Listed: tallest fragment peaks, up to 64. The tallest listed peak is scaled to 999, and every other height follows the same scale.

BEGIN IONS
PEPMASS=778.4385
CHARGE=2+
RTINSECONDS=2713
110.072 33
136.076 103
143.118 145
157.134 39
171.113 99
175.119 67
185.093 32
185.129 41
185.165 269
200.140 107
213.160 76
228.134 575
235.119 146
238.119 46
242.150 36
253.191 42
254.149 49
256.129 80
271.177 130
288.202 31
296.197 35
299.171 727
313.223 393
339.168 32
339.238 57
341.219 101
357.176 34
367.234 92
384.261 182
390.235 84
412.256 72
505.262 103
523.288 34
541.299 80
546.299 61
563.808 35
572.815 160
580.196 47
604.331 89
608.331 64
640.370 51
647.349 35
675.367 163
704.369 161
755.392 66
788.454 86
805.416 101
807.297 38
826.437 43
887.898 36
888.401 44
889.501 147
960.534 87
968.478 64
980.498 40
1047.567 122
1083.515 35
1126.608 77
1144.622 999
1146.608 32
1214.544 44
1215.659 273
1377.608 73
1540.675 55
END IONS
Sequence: IGGIAPSATLAVDATAK 99%
PTMs: none
Precursor error: +0.5 ppm
From protein: Aminotransferase (aspC, Q0RRT8)
Position in protein: 8-24
Taxon: Frankia alni
Order taken from the database: I1-G2, A14-K17
Peak assignments:
- 1144.622: y12
- 299.171: GGIA internal
- 228.134: b3
- 313.223: a4
- 1215.659: y13
- 384.261: a5
- 675.367: y7
- 572.815: y12(2+)
- 889.501: y9
- 143.118: a2
- 1047.567: y11
- 200.140: a3
- 505.262: y5
- 341.219: b4
- 171.113: b2
- 604.331: y6
- 960.534: y10
- 788.454: y8
- 390.235: y4
- 256.129: APS internal
- 541.299: PSATLA internal
- 1126.608: y12-18
- 412.256: b5
- 608.331: y13(2+)
- 238.119: APS-18 internal
- 185.129: IA internal
- 157.134: IA-28 internal
- 242.150: GIA internal
- 563.808: y12-18(2+)
- 357.176: PSAT internal
- 185.093: PS internal

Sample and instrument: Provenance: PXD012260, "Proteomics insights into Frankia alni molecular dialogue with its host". Taxonomy: Frankia alni ACN14a. The sample: strain: ACN14a. The digesting enzyme was trypsin. MS instrument: Q Exactive.